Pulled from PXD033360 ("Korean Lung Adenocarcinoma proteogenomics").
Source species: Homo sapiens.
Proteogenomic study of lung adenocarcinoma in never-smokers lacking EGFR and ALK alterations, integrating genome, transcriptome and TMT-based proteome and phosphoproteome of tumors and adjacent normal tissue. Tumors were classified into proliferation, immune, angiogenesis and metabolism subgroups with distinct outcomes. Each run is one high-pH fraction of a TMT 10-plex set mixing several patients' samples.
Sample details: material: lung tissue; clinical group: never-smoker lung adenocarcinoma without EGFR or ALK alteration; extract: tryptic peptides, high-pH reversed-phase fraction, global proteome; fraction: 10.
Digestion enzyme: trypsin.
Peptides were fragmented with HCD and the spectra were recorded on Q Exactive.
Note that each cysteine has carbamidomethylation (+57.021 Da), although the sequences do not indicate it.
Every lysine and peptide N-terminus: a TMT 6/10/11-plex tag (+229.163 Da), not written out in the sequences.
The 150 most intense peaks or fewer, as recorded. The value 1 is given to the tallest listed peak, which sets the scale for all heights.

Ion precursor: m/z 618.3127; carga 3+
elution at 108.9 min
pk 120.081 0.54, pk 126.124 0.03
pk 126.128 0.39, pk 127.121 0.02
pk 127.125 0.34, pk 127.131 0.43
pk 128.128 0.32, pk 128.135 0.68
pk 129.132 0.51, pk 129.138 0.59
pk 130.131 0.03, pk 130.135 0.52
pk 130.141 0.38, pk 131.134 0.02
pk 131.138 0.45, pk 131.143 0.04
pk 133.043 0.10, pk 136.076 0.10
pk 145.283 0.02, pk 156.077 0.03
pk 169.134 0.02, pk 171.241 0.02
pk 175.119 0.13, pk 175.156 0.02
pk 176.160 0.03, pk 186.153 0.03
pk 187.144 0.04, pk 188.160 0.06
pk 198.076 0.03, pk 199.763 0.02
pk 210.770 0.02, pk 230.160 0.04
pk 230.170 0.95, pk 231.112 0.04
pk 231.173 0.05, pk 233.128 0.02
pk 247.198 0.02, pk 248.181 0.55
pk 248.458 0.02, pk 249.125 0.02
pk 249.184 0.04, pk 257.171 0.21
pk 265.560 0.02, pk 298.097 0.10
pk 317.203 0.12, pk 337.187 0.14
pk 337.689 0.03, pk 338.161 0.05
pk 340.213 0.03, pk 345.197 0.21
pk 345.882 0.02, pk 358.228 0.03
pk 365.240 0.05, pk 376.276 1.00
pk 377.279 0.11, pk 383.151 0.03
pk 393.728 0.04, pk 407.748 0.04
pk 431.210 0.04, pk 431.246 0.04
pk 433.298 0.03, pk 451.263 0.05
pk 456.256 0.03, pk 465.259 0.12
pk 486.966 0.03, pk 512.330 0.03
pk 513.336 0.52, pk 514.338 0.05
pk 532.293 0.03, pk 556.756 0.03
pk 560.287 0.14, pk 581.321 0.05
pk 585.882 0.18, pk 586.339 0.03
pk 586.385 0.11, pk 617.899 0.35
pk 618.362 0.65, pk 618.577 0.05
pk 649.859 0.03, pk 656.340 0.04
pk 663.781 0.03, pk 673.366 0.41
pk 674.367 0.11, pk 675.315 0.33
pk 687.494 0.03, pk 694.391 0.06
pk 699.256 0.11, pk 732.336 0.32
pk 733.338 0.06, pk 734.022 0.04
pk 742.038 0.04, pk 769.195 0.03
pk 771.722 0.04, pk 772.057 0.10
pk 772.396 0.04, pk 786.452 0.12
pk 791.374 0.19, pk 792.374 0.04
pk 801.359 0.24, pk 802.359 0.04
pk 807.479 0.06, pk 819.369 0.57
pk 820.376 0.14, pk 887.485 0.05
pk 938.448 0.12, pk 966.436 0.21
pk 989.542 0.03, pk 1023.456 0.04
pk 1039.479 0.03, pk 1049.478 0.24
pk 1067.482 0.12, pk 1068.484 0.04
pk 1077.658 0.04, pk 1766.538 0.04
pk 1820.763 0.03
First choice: SNEDGSFTICHK
Confidence: confident, 99%
Formula: C73[13C]8H127N19[15N]2O26S; Mass error: -1.5 ppm; Backbone bonds with an ion: 11 of 11; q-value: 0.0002; From protein: Copine-8 (CPNE8, Q86YQ8); Position in protein: 187-198; Organism: Homo sapiens
Peak identities: 376.28 (y1); 513.34 (y2); 257.17 (y2++); 673.37 (y3); 337.19 (y3++); 786.45 (y4); 393.73 (y4++); 317.20 (b1); 431.25 (b2); 560.29 (b3); 675.32 (b4); 732.34 (b5); 819.37 (b6); 966.44 (b7); 1067.48 (b8); 656.34 (y3-NH3); 801.36 (b6-H2O); 1049.48 (b8-H2O); 532.29 (a3); 791.37 (a6); 938.45 (a7); 231.11 (FT-H2O internal); 249.13 (FT internal); 298.10 (CH internal); 120.08 (Imm-F); 133.04 (Imm-C(cam)); 230.17 (intact tag); 126.12 (tag reporter); 126.13 (tag reporter); 127.12 (tag reporter); 127.13 (tag reporter); 127.13 (tag reporter); 128.13 (tag reporter); 128.14 (tag reporter); 129.13 (tag reporter); 129.14 (tag reporter); 130.13 (tag reporter); 130.14 (tag reporter); 130.14 (tag reporter); 131.13 (tag reporter); 131.14 (tag reporter); 131.14 (tag reporter); 231.17 (intact tag M+1); 337.69 (y3++ M+1); 377.28 (y1 M+1); 514.34 (y2 M+1); 674.37 (y3 M+1); 733.34 (b5 M+1); 792.37 (a6 M+1); 802.36 (b6-H2O M+1); 820.38 (b6 M+1); 1068.48 (b8 M+1)